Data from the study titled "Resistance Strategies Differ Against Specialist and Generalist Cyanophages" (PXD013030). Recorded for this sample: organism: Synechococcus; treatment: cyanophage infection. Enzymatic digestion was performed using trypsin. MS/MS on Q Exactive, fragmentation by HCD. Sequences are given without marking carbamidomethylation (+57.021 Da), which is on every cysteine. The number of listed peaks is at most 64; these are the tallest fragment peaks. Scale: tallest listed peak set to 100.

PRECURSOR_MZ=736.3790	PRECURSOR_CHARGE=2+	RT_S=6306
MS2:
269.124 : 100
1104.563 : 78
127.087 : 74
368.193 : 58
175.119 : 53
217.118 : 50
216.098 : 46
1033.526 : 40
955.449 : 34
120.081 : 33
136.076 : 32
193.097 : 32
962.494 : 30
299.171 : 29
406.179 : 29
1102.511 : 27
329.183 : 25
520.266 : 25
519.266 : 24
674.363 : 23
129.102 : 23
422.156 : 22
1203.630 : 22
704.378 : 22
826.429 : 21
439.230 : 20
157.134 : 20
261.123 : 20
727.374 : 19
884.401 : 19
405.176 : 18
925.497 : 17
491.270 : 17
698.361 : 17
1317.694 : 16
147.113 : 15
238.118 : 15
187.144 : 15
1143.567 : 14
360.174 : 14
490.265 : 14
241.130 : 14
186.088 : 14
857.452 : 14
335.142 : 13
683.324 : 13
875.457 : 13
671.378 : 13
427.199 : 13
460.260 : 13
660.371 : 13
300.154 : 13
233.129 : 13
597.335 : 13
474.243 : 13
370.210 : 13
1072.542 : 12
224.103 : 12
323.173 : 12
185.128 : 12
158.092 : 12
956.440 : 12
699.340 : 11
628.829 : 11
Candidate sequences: {"SQLAM[Oxidation]VQTHWVR": "99%"}
Chemical formula: C64H102N20O18S
Theoretical neutral mass: 1470.7402 Da
Explained intensity: 20%
Backbone bonds with an ion: 9 of 11
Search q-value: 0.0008
Precursor neutral mass: 1470.743 Da
Peak assignments:
m/z 175.12: y1
m/z 460.26: y3
m/z 597.34: y4
m/z 698.36: y5
m/z 826.43: y6
m/z 925.50: y7
m/z 1072.54: y8
m/z 1143.57: y9
m/z 628.83: y10^2+
m/z 216.10: b2
m/z 329.18: b3
m/z 158.09: y1-NH3
m/z 704.38: prec-CH4SO^2+
m/z 727.37: prec-H2O^2+